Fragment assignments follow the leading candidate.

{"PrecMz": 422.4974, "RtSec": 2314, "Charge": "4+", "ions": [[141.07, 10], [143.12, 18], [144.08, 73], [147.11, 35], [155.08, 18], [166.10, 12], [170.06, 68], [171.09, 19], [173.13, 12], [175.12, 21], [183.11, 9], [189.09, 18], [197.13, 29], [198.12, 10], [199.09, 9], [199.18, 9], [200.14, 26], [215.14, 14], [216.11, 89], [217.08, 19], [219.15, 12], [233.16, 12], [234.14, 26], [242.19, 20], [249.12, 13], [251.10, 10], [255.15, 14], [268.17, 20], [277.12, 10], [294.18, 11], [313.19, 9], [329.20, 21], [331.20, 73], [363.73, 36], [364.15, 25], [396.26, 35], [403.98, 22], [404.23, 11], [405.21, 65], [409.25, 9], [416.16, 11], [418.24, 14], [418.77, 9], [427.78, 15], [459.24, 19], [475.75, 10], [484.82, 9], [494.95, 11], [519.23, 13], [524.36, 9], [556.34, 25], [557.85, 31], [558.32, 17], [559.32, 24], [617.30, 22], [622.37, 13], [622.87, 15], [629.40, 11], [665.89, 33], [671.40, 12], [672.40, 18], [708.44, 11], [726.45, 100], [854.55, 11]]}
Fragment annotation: 147.11 y1 +K | 234.14 y2 +S | 331.20 y3 +P | 166.10 y3²⁺ | 629.40 y6 +GLK | 726.45 y7 +P | 363.73 y7²⁺ | 854.55 y8 +K | 427.78 y8²⁺ | 557.85 y10²⁺ +FL | 622.37 y11²⁺ +E | 665.89 y12²⁺ +S | 313.19 y3-H2O | 708.44 y7-H2O | 418.77 y8-H2O²⁺ | 216.11 a1 | 329.20 a2 | 418.24 precursor-NH3⁴⁺ | 268.17 int PGL | 364.15 int SEF | 396.26 int LKPG | 622.87 y11²⁺ M+1
Possible identities:
* [+57.0215]-WLSEFLKPGLKPSK (confidence 0.65)
* something unlisted (confidence 0.35)
Measured neutral mass: 1685.960 Da

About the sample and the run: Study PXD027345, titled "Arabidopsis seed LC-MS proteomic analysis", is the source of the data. The origin of the sample is Arabidopsis thaliana. Sample details: strain: Columbia-0; material: germinating seeds; genotype: wild type; extract: total protein, chloroform/methanol precipitation, tryptic digest. Cleaved with trypsin. Tandem mass spectra were obtained on Q Exactive HF by means of HCD fragmentation.